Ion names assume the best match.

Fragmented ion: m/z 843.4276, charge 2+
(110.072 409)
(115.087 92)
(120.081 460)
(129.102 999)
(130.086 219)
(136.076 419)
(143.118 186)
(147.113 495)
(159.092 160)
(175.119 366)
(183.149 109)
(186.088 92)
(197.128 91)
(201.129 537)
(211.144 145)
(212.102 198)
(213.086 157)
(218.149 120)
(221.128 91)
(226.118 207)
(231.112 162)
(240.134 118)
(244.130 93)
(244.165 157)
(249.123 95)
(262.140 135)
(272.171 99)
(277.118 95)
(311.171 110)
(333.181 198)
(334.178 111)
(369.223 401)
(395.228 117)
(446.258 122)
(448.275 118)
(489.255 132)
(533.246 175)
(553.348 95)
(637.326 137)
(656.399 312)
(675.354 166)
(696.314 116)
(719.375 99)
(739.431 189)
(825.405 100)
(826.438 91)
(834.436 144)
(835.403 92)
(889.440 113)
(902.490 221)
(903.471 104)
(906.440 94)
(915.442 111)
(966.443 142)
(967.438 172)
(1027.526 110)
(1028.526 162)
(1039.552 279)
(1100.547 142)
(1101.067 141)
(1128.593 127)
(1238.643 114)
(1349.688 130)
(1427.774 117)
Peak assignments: 175.119 (y1 +R); 272.171 (y2 +P); 369.223 (y3 +P); 553.348 (y5 +AL); 739.431 (y6 +W); 902.490 (y7 +Y); 1039.552 (y8 +H); 719.375 (y12^2); 249.123 (b2 +FT); 231.112 (b2-H2O); 221.128 (a2); 834.436 (precursor-H2O^2); 110.072 (H immonium); 120.081 (F immonium); 136.076 (Y immonium); 159.092 (W immonium)
Best match: FTSPN(deam)VHYWALPPR
Probability correct: 0.75
Runners-up: something unlisted, probability 0.25

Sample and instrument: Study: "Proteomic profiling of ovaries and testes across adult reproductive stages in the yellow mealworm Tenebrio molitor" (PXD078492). The sample analysed here came from Tenebrio molitor. The study profiles the proteomes of adult yellow mealworm gonads to follow reproductive ageing. Ovaries and testes were taken from one eclosion cohort at 1, 20 and 50 days after eclosion: newly emerged adults, peak oviposition and post-peak. Proteolysis: trypsin. Fragment spectra were generated by HCD and measured on Q Exactive HF.